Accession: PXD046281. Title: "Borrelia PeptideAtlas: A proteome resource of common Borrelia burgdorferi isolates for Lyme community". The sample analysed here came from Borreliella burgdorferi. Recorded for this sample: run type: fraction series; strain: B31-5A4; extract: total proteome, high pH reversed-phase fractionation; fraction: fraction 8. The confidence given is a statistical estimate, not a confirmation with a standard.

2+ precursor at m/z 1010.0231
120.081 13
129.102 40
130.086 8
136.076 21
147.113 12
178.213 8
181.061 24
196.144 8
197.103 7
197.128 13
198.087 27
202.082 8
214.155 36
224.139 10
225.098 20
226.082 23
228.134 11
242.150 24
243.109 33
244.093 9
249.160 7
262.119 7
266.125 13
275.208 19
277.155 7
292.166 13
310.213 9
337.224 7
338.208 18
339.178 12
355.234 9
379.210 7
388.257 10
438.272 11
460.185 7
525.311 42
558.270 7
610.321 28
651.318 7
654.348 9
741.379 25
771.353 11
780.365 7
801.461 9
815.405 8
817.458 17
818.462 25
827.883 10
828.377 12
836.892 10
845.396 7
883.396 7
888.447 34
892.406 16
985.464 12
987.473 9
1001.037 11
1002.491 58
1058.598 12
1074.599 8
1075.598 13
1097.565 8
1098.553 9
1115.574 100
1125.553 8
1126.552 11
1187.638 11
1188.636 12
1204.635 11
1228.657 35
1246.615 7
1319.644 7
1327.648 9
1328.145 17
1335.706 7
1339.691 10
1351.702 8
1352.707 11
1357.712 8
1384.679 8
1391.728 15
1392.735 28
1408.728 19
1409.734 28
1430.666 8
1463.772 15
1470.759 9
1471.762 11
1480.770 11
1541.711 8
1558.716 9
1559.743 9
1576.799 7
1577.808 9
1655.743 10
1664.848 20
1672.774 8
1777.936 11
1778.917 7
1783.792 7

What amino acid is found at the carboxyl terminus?
K, lysine.

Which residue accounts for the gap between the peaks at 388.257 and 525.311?
Spacing 137.054 -> histidine (H), residue mass 137.059.

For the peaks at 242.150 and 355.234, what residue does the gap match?
The two peaks differ by 113.084; this matches leucine or isoleucine (L/I), residue mass 113.084.

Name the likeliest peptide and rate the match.
1. QIISN(deam)AGFEGSIYIHQIK, high

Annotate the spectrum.
120.081 → Imm-F
129.102 → y1-H2O
130.086 → y1-NH3
136.076 → Imm-Y
147.113 → y1
214.155 → a2
224.139 → b2-H2O
242.150 → b2
244.093 → int(N(deam)AG)
337.224 → b3-H2O
338.208 → b3-NH3
355.234 → b3
379.210 → int(IHQ)
388.257 → y3
525.311 → y4
610.321 → b6-H2O
801.461 → y6
815.405 → b8-NH3
1001.037 → precursor-H2O++
1058.598 → y9
1187.638 → y10
1188.636 → y10 isotope
1391.728 → y12
1577.808 → y14
1664.848 → y15
1777.936 → y16
1778.917 → y16 isotope